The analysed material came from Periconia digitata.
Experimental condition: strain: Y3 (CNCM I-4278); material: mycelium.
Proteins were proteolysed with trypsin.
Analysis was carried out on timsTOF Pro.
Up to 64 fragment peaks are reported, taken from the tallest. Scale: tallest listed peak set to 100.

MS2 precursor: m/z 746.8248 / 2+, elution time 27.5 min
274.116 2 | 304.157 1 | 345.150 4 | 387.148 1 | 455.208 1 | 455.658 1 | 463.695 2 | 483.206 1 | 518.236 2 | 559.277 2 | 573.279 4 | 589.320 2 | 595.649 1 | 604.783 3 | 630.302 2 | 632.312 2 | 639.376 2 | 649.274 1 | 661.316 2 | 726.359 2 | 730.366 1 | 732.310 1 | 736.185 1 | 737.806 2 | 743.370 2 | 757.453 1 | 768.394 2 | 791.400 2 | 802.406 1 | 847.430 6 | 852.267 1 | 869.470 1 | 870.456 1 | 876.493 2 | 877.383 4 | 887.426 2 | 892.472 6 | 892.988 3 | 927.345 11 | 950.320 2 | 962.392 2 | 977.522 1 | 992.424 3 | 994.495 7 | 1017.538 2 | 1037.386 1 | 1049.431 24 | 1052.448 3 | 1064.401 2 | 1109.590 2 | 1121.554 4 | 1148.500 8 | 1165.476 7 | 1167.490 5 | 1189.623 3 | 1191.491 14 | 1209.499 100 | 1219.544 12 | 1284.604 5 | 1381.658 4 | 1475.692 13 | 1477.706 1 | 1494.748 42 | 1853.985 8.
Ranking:
1. SWAVGDDLTEDER [99%]
Elemental formula: C62H93N17O26; Calculated monoisotopic mass: 1491.6478 Da; Intensity explained: 16%; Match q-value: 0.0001; Organism: Periconia digitata; Precursor neutral mass: 1491.635 Da; Residues the ladder does not order: S1-W2, D7-L8, T9-D11, E12-R13
Ions assigned: 274.116 b2, 304.157 y2, 345.150 b3, 649.274 y5, 877.383 y7, 992.424 y8, 1049.431 y9, 1148.500 y10, 1219.544 y11